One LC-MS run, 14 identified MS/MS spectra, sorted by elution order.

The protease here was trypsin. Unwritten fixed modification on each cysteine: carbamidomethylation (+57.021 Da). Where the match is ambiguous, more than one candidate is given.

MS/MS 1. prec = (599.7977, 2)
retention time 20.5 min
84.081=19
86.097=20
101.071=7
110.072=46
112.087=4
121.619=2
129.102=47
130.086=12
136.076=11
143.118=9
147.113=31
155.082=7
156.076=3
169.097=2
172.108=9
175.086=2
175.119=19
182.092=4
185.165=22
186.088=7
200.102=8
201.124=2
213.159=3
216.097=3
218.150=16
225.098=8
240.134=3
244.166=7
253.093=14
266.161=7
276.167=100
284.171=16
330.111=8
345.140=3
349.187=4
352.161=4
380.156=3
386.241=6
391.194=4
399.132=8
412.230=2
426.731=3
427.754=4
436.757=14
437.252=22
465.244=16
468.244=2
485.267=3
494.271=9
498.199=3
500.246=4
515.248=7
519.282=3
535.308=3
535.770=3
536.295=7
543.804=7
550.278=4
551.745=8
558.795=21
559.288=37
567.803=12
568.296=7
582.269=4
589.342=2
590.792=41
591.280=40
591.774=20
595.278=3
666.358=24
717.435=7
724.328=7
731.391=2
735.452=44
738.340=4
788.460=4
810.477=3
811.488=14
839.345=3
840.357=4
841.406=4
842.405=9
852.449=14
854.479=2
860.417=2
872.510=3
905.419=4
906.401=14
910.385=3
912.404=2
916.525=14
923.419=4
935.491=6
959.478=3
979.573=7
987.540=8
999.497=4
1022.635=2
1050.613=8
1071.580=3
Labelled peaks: 175.12 (y1); 276.17 (y2); 391.19 (y3); 519.28 (y4); 666.36 (y5); 852.45 (y7); 426.73 (y7++); 999.50 (y8); 500.25 (y8++); 535.77 (y9++); 200.10 (b2); 923.42 (b8); 935.49 (y8-CH4SO); 182.09 (b2-H2O); 330.11 (b3-NH3); 905.42 (b8-H2O); 906.40 (b8-NH3); 101.07 (a1); 172.11 (a2); 590.79 (precursor-H2O++); 591.28 (precursor-NH3++); 84.08 (Imm-K-NH3); 112.09 (Imm-R-NH3)
Peptide: QAM(ox)SVFKDTR, almost certain
Formula: C50H83N15O17S
Cleavages seen: 8 of 9
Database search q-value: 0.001

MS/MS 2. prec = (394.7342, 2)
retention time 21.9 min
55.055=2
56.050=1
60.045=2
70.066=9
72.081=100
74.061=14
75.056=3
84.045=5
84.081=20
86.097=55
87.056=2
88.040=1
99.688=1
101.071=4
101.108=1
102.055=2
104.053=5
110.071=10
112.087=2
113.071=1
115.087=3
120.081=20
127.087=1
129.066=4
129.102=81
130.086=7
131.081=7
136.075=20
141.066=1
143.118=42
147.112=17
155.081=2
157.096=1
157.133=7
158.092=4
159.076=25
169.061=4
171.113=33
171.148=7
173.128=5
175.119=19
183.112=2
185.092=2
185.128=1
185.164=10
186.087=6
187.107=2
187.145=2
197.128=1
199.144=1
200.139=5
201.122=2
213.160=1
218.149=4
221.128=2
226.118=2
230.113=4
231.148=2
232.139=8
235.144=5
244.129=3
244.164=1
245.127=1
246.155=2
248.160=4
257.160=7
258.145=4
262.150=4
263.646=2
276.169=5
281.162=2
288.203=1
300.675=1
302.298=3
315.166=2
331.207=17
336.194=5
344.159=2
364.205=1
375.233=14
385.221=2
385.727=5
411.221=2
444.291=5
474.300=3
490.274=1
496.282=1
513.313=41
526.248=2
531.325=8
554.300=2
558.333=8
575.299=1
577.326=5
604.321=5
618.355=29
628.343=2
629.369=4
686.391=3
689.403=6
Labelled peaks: 175.12 (y1); 262.15 (y2); 375.23 (y3); 474.30 (y4); 531.33 (y5); 618.36 (y6); 171.11 (b2); 258.15 (b3); 315.17 (b4); 158.09 (y1-NH3); 245.13 (y2-NH3); 513.31 (y5-H2O); 257.16 (y5-H2O++); 300.68 (y6-H2O++); 336.19 (y7-H2O++); 143.12 (a2); 385.73 (precursor-H2O++); 129.10 (internal-GV-CO); 131.08 (internal-AS-CO); 141.07 (internal-AS-H2O); 157.10 (internal-GV); 159.08 (internal-AS); 173.13 (internal-IS-CO); 183.11 (internal-IS-H2O); 185.16 (internal-VI-CO); 201.12 (internal-IS); 213.16 (internal-VI); 226.12 (internal-SGV-H2O); 244.13 (internal-SGV); 60.05 (Imm-S); 72.08 (Imm-V); 86.10 (Imm-L/I); 112.09 (Imm-R-NH3)
Peptide: VASGVISR, almost certain
Formula: C33H61N11O11
Cleavages seen: 6 of 7
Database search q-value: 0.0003

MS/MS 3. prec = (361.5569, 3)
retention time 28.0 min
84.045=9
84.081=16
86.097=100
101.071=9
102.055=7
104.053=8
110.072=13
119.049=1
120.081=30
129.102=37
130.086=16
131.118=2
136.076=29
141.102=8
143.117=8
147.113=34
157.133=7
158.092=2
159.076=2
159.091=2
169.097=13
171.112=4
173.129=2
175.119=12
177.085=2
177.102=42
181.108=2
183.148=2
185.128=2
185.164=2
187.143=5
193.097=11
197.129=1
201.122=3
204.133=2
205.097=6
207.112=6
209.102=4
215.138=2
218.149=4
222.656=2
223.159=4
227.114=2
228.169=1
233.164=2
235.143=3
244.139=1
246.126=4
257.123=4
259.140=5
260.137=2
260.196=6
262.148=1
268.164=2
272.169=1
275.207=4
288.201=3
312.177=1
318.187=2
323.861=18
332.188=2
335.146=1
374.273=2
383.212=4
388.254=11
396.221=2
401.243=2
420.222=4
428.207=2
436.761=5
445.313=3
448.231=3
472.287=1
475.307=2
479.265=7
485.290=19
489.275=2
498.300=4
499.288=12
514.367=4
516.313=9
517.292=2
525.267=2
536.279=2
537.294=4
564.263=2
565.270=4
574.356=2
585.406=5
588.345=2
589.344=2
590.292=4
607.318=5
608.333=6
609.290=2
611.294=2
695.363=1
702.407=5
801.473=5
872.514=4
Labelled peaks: 147.11 (y1); 275.21 (y2); 374.27 (y3); 445.31 (y4); 223.16 (y4++); 574.36 (y5); 702.41 (y6); 801.47 (y7); 401.24 (y7++); 872.51 (y8); 436.76 (y8++); 485.29 (y9++); 323.86 (y9+++); 129.10 (y1-H2O); 130.09 (y1-NH3); 183.15 (a2); 268.16 (internal-PAV); 396.22 (internal-PAVQ); 525.27 (internal-PAVQE); 84.05 (Imm-E-H2O); 84.08 (Imm-K-NH3); 86.10 (Imm-L/I); 101.07 (Imm-Q); 102.06 (Imm-E)
Peptide: IPAVQEAVKK, almost certain
Formula: C49H87N13O14
Cleavages seen: 9 of 9
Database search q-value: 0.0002

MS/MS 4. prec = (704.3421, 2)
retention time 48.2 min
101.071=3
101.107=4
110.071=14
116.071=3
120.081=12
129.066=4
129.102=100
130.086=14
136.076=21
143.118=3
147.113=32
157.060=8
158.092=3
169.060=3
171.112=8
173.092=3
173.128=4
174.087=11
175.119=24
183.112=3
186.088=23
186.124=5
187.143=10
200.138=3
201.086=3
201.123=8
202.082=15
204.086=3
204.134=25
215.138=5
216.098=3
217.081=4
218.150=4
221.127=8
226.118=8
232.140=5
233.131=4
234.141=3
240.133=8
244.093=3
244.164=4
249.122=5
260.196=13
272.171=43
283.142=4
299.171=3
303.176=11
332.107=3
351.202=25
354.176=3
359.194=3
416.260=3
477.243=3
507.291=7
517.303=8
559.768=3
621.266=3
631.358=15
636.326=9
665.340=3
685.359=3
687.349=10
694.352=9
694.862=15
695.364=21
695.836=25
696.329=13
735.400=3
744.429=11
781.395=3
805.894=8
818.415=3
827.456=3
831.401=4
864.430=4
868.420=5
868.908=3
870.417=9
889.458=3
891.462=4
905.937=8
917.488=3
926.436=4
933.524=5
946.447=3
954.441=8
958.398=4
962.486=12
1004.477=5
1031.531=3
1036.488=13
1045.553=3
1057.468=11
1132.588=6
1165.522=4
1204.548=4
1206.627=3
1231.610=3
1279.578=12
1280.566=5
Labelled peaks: 147.11 (y1); 204.13 (y2); 351.20 (y3); 507.29 (y5); 636.33 (y6); 735.40 (y7); 864.43 (y8); 1036.49 (y10); 1165.52 (y11); 1279.58 (y12); 958.40 (b9); 1057.47 (b10); 1204.55 (b11); 129.10 (y1-H2O); 130.09 (y1-NH3); 186.12 (y2-H2O); 359.19 (y7-H2O++); 226.12 (b2-NH3); 354.18 (b3-H2O); 101.11 (a1); 695.84 (precursor-NH3++); 120.08 (Imm-F)
Peptide: KNEGDEVEGVFGK, almost certain
Formula: C60H94N16O23
Cleavages seen: 11 of 12
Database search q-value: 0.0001

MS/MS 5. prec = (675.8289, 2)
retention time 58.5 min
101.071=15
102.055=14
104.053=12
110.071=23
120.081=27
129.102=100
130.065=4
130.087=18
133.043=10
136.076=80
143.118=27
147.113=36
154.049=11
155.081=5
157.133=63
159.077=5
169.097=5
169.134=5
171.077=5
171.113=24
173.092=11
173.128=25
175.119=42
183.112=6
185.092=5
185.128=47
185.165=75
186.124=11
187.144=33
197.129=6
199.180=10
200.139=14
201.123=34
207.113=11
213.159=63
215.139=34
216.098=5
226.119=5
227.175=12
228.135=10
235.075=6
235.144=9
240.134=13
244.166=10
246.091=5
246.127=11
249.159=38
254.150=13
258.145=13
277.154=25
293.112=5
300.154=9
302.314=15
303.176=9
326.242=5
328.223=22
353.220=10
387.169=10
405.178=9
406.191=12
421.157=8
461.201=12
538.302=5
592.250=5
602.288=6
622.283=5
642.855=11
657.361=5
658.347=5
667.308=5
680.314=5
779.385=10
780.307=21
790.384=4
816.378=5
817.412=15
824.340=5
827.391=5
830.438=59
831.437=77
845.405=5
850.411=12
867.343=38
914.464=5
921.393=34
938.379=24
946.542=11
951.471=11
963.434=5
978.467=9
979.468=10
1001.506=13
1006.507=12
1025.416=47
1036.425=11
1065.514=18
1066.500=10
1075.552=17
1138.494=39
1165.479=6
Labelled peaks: 175.12 (y1); 303.18 (y3); 592.25 (y5); 780.31 (y7); 867.34 (y8); 938.38 (y9); 1025.42 (y10); 1138.49 (y11); 213.16 (b2); 326.24 (b3); 185.17 (a2); 667.31 (precursor-NH3++); 216.10 (internal-ASG); 102.06 (Imm-E); 104.05 (Imm-M); 133.04 (Imm-C(cam))
Peptide: VIISASGMCEAGR, almost certain
Formula: C54H95N17O19S2
Cleavages seen: 8 of 12
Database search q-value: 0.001

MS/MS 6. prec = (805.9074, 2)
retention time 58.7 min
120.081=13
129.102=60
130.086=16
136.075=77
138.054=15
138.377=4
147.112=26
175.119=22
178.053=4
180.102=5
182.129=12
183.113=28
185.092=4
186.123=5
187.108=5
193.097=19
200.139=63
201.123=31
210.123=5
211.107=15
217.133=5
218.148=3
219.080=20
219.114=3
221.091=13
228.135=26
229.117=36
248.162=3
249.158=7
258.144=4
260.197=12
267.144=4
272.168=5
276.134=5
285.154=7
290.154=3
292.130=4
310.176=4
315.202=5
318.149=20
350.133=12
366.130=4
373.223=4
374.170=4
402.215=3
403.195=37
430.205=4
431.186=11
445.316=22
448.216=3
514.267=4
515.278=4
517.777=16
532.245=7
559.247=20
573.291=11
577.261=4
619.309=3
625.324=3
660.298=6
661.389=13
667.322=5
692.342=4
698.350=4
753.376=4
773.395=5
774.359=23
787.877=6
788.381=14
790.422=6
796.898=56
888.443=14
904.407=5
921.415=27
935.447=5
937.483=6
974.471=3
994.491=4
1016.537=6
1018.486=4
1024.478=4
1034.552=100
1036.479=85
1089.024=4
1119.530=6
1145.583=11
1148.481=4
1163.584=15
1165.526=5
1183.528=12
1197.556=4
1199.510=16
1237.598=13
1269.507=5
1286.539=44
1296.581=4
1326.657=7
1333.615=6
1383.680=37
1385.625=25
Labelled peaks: 147.11 (y1); 260.20 (y2); 445.32 (y4); 661.39 (y6); 790.42 (y7); 937.48 (y8); 1034.55 (y9); 517.78 (y9++); 1163.58 (y10); 1326.66 (y11); 1383.68 (y12); 692.34 (y12++); 228.14 (b2); 285.15 (b3); 448.22 (b4); 577.26 (b5); 129.10 (y1-H2O); 130.09 (y1-NH3); 773.40 (y7-NH3); 1016.54 (y9-H2O); 1145.58 (y10-H2O); 573.29 (y10-H2O++); 210.12 (b2-H2O); 211.11 (b2-NH3); 267.14 (b3-H2O); 430.21 (b4-H2O); 431.19 (b4-NH3); 559.25 (b5-H2O); 1148.48 (b10-H2O); 1333.62 (b12-H2O); 200.14 (a2); 796.90 (precursor-H2O++); 186.12 (internal-GK); 193.10 (internal-GY-CO); 221.09 (internal-GY); 350.13 (internal-GYE); 374.17 (internal-EPF); 120.08 (Imm-F); 136.08 (Imm-Y)
Peptide: QVGYEPFETDGKIK, almost certain
Formula: C73H111N17O24
Cleavages seen: 10 of 13
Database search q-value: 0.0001

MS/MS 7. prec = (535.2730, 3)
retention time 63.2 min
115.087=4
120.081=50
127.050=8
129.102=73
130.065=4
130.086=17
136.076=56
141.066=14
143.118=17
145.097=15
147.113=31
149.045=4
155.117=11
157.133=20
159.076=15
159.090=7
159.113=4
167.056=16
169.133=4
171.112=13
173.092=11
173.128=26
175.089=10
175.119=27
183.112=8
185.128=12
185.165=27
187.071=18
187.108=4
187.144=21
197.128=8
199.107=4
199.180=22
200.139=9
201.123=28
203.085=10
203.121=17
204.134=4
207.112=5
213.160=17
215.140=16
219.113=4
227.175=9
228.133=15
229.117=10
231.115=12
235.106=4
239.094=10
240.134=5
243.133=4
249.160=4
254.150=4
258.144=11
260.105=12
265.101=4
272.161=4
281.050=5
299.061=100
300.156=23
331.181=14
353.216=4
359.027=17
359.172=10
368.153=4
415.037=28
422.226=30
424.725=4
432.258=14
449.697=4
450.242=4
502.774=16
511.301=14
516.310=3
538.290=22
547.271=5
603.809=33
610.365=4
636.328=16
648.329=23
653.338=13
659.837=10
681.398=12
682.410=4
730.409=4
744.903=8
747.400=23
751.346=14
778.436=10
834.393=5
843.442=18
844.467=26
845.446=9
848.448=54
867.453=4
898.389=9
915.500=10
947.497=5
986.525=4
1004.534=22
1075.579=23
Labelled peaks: 147.11 (y1); 204.13 (y2); 159.11 (y3++); 511.30 (y5); 610.37 (y6); 681.40 (y7); 844.47 (y8); 915.50 (y9); 986.53 (y10); 659.84 (y14++); 129.10 (y1-H2O); 130.09 (y1-NH3); 187.11 (y2-NH3); 258.14 (a3); 136.08 (Imm-Y)
Peptide: GDIGSTSAAYAVGHLGK, highly likely
Formula: C69H110N20O24
Cleavages seen: 10 of 16
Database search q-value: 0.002

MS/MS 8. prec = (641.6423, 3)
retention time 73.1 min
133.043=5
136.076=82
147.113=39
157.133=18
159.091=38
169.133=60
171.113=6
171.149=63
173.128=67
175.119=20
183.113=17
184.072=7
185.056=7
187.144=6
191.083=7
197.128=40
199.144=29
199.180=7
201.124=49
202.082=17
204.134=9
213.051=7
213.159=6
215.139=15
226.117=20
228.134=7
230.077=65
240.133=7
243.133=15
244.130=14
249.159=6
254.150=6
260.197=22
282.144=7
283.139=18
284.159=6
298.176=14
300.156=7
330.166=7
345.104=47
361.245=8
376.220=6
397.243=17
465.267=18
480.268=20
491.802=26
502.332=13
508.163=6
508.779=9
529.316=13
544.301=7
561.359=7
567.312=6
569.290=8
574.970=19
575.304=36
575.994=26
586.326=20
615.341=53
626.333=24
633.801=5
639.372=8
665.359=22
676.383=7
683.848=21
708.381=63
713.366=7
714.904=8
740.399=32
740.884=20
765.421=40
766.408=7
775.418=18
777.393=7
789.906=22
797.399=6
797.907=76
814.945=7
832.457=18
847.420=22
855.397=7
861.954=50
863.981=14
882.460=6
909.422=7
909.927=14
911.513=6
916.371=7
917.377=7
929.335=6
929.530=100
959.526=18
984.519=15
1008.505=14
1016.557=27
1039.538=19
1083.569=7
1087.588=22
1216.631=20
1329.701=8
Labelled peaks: 147.11 (y1); 260.20 (y2); 361.25 (y3); 561.36 (y5); 676.38 (y6); 929.53 (y9); 465.27 (y9++); 529.32 (y10++); 615.34 (y12++); 708.38 (y13++); 789.91 (y14++); 847.42 (y15++); 230.08 (b2); 345.10 (b3); 508.16 (b4); 911.51 (y9-H2O); 213.05 (b2-NH3); 202.08 (a2); 254.15 (internal-PGV); 569.29 (internal-PGVDTV); 136.08 (Imm-Y); 159.09 (Imm-W)
Peptide: NDDYWGDKPGVDTVTIK, almost certain
Formula: C85H127N21O30
Cleavages seen: 11 of 16
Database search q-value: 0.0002

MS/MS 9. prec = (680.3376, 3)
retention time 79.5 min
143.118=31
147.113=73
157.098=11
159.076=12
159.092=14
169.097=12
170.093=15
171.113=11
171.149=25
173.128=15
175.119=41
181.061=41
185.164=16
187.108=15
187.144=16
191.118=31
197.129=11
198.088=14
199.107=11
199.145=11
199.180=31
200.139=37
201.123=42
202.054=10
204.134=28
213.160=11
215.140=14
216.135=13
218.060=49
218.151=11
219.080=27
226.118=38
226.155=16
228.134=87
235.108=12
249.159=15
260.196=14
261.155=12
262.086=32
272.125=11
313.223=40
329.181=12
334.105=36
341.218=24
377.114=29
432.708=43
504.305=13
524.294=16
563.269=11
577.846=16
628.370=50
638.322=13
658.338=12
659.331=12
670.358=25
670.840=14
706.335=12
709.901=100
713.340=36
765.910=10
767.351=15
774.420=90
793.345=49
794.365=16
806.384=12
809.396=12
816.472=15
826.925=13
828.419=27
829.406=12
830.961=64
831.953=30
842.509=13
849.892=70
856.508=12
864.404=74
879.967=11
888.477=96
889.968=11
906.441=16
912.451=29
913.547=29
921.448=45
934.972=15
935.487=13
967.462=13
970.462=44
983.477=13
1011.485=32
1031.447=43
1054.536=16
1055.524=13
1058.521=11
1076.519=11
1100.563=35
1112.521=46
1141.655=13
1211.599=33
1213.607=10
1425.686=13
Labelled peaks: 147.11 (y1); 218.15 (y2); 638.32 (y5); 767.35 (y6); 864.40 (y7); 432.71 (y7++); 1011.49 (y8); 1112.52 (y9); 1211.60 (y10); 670.36 (y11++); 826.93 (y14++); 970.46 (y17++); 157.10 (b2); 272.13 (b3); 828.42 (b8); 200.14 (y2-H2O); 201.12 (y2-NH3); 329.18 (y3-NH3)
Peptide: VGDDVDVKVTFPEEYQAK, almost certain
Formula: C91H139N21O32
Cleavages seen: 13 of 17
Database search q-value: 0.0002

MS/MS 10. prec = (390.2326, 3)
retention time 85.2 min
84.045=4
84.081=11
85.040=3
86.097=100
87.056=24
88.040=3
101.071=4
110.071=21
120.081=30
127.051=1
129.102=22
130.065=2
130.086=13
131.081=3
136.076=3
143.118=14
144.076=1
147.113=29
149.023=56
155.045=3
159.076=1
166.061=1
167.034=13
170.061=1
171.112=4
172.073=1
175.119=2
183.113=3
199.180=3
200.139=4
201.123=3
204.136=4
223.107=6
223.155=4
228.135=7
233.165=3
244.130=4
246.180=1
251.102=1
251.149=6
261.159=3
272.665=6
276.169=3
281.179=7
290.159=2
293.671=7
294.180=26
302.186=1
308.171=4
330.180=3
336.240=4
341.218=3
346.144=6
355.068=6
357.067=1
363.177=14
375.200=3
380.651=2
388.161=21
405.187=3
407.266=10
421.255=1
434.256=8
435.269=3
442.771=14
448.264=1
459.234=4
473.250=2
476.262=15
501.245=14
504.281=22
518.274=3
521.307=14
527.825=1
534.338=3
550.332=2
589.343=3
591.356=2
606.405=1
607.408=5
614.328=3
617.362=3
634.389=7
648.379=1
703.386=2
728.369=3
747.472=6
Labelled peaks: 147.11 (y1); 294.18 (y2); 407.27 (y3); 204.14 (y3++); 521.31 (y4); 261.16 (y4++); 634.39 (y5); 747.47 (y6); 442.77 (y7++); 527.83 (y9++); 172.07 (b2); 648.38 (b6); 129.10 (y1-H2O); 130.09 (y1-NH3); 276.17 (y2-H2O); 504.28 (y4-NH3); 617.36 (y5-NH3); 434.26 (y7-NH3++); 155.05 (b2-NH3); 405.19 (b4-NH3); 518.27 (b5-NH3); 87.06 (a1); 144.08 (a2); 143.12 (internal-GI-CO); 171.11 (internal-GI); 200.14 (internal-IN-CO); 223.16 (internal-IH-CO); 228.14 (internal-IN); 251.15 (internal-IH); 308.17 (internal-GIH); 341.22 (internal-IIN); 375.20 (internal-NLF); 421.26 (internal-GIHI); 84.08 (Imm-K-NH3); 86.10 (Imm-L/I); 110.07 (Imm-H); 120.08 (Imm-F)
Peptide: NGIHIINLFK, almost certain
Formula: C55H89N15O13
Cleavages seen: 9 of 9
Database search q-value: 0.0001

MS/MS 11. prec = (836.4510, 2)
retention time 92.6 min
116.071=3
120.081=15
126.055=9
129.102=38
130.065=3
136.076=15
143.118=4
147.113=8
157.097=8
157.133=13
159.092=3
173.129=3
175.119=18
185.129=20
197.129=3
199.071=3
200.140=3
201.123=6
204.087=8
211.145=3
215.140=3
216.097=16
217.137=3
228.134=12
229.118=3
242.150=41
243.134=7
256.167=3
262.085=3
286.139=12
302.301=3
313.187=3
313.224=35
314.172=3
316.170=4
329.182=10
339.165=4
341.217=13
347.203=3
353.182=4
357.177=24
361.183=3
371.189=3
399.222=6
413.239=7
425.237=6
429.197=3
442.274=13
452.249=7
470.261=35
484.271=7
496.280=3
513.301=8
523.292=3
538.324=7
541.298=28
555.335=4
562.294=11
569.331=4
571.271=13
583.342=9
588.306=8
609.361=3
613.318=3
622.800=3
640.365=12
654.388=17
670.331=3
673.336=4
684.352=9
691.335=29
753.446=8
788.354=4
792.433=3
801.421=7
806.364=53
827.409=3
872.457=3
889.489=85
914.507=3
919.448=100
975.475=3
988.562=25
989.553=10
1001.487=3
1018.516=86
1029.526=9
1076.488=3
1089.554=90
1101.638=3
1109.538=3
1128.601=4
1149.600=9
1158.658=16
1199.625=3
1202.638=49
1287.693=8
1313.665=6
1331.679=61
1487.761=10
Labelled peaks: 175.12 (y1); 347.20 (y3); 562.29 (y5); 691.34 (y6); 806.36 (y7); 919.45 (y8); 1018.52 (y9); 1089.55 (y10); 1202.64 (y11); 1331.68 (y12); 1487.76 (y14); 185.13 (b2); 242.15 (b3); 341.22 (b4); 470.26 (b5); 583.34 (b6); 654.39 (b7); 753.45 (b8); 788.35 (y7-H2O); 1001.49 (y9-NH3); 1313.67 (y12-H2O); 452.25 (b5-H2O); 157.13 (a2); 313.22 (a4); 129.10 (internal-GV-CO); 157.10 (internal-GV); 201.12 (internal-VE-CO); 215.14 (internal-EL-CO); 216.10 (internal-NT); 228.13 (internal-AGV); 229.12 (internal-VE); 243.13 (internal-EL); 286.14 (internal-GVE); 314.17 (internal-ELA); 357.18 (internal-AGVE); 399.22 (internal-GVEL); 413.24 (internal-VELA)
Peptide: IAGVELAVIDENTTAR, almost certain
Formula: C71H122N20O26
Cleavages seen: 12 of 15
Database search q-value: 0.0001

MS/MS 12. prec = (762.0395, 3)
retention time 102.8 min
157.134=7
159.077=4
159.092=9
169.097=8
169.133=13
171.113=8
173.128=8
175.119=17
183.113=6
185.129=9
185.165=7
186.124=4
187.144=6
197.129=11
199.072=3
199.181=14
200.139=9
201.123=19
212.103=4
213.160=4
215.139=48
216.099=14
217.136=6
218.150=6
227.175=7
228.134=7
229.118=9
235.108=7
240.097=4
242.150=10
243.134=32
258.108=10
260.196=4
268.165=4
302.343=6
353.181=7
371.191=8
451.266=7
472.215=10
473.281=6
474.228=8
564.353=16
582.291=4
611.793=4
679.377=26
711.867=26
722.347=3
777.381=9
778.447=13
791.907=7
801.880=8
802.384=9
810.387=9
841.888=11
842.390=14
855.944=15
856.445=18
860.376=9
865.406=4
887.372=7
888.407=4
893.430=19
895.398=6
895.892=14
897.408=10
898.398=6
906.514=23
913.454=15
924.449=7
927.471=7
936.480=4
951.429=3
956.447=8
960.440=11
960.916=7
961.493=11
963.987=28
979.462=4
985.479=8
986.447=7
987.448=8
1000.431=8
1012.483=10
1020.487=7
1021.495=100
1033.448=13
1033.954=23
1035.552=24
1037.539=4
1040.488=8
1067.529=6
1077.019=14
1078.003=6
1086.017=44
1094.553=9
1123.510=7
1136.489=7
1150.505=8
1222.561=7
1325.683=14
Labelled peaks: 175.12 (y1); 451.27 (y3); 564.35 (y4); 679.38 (y5); 778.45 (y6); 906.51 (y8); 1035.55 (y9); 791.91 (y13++); 855.94 (y14++); 913.45 (y15++); 963.99 (y16++); 1021.50 (y17++); 1086.02 (y18++); 243.13 (b2); 987.45 (b8); 1150.51 (b9); 1012.48 (y17-H2O++); 1077.02 (y18-H2O++); 215.14 (a2); 171.11 (internal-AV); 199.18 (internal-II-CO); 201.12 (internal-VE-CO); 227.18 (internal-II); 228.13 (internal-GAV); 229.12 (internal-VE); 240.10 (internal-QE-H2O); 258.11 (internal-QE); 856.45 (y14++ isotope)
Peptide: IEDTDQERYVEGAVDIIYR, almost certain
Formula: C99H154N26O36
Cleavages seen: 15 of 18
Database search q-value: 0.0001

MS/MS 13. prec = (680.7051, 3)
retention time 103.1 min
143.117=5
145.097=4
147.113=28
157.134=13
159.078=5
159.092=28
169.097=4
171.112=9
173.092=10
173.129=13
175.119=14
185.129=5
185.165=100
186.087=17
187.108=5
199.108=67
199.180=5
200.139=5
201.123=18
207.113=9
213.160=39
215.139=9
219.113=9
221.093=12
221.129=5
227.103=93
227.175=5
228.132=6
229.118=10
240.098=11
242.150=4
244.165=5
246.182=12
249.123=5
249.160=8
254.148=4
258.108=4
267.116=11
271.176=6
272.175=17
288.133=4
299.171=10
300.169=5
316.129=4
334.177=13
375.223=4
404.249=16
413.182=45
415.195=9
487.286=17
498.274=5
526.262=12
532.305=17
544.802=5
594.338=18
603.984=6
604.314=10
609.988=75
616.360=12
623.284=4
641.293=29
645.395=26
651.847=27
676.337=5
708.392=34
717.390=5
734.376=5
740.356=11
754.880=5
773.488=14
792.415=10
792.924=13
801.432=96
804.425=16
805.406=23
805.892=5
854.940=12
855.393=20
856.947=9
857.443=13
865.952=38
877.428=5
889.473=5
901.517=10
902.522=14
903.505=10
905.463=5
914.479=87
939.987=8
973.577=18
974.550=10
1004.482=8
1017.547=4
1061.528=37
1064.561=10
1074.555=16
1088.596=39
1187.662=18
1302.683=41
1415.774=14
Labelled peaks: 147.11 (y1); 246.18 (y2); 404.25 (y4); 532.31 (y5); 645.40 (y6); 773.49 (y7); 902.52 (y8); 973.58 (y9); 487.29 (y9++); 1088.60 (y10); 544.80 (y10++); 1187.66 (y11); 594.34 (y11++); 1302.68 (y12); 651.85 (y12++); 1415.77 (y13); 708.39 (y13++); 801.43 (y14++); 865.95 (y15++); 914.48 (y16++); 609.99 (y16+++); 213.16 (b2); 792.92 (y14-NH3++); 856.95 (y15-H2O++); 857.44 (y15-NH3++); 905.46 (y16-H2O++); 185.17 (a2); 159.08 (internal-GT); 173.13 (internal-TV-CO); 186.09 (internal-QG); 199.11 (internal-PE-CO); 201.12 (internal-TV); 227.10 (internal-PE); 229.12 (internal-LD); 242.15 (internal-LQ); 272.18 (internal-WL-CO); 288.13 (internal-EW-CO); 299.17 (internal-LQG); 300.17 (internal-WL); 316.13 (internal-EW); 413.18 (internal-PEW); 415.20 (internal-WLD); 526.26 (internal-PEWL); 641.29 (internal-PEWLD); 740.36 (internal-PEWLDV); 159.09 (Imm-W)
Peptide: IVPEWLDVDAEKLQGTVK, almost certain
Formula: C93H150N22O29
Cleavages seen: 15 of 17
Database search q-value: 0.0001

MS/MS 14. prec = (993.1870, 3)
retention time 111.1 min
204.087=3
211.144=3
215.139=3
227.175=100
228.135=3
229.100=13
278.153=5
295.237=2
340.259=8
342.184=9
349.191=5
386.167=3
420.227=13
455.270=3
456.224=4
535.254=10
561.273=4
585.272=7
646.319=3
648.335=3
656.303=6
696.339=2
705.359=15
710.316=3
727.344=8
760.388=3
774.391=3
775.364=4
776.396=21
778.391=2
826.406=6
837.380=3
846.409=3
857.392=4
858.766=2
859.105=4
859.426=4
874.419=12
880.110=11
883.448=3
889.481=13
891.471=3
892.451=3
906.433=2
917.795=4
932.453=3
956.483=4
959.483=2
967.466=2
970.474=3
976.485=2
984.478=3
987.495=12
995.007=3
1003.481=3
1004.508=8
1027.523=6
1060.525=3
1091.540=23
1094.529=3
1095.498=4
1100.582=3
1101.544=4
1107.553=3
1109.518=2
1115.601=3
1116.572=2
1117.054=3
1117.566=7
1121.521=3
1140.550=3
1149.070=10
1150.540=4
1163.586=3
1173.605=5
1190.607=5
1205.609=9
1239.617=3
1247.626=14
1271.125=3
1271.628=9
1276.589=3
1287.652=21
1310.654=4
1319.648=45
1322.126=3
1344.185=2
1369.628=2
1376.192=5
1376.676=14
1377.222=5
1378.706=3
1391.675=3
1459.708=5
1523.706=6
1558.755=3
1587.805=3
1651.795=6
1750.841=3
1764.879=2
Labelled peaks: 278.15 (y2); 349.19 (y3); 420.23 (y4); 535.25 (y5); 648.34 (y6); 705.36 (y7); 776.40 (y8); 889.48 (y9); 1004.51 (y10); 1091.54 (y11); 1190.61 (y12); 1247.63 (y13); 1376.68 (y14); 1523.71 (y15); 1651.80 (y16); 826.41 (y16++); 1764.88 (y17); 956.48 (y18++); 1027.52 (y20++); 1149.07 (y22++); 1205.61 (y23++); 1271.13 (y24++); 1319.65 (y25++); 1376.19 (y26++); 917.80 (y26+++); 227.18 (b2); 340.26 (b3); 1459.71 (y15-CH4SO); 1587.81 (y16-CH4SO); 1117.05 (y22-CH4SO++); 1140.55 (y22-NH3++); 1173.61 (y23-CH4SO++); 1287.65 (y25-CH4SO++); 1310.65 (y25-H2O++); 1344.19 (y26-CH4SO++); 211.14 (internal-IP); 228.14 (internal-IN); 229.10 (internal-PM); 342.18 (internal-IPM); 386.17 (internal-NEAA); 455.27 (internal-LIPM); 456.22 (internal-PMIN); 585.27 (internal-PMINE); 656.30 (internal-PMINEA); 1117.57 (y22-CH4SO++ isotope); 1271.63 (y24++ isotope)
Peptide: ILIPMINEAAFIKM(ox)EGVSDIAGIDAAMK, almost certain
Formula: C132H221N31O40S3
Cleavages seen: 23 of 27
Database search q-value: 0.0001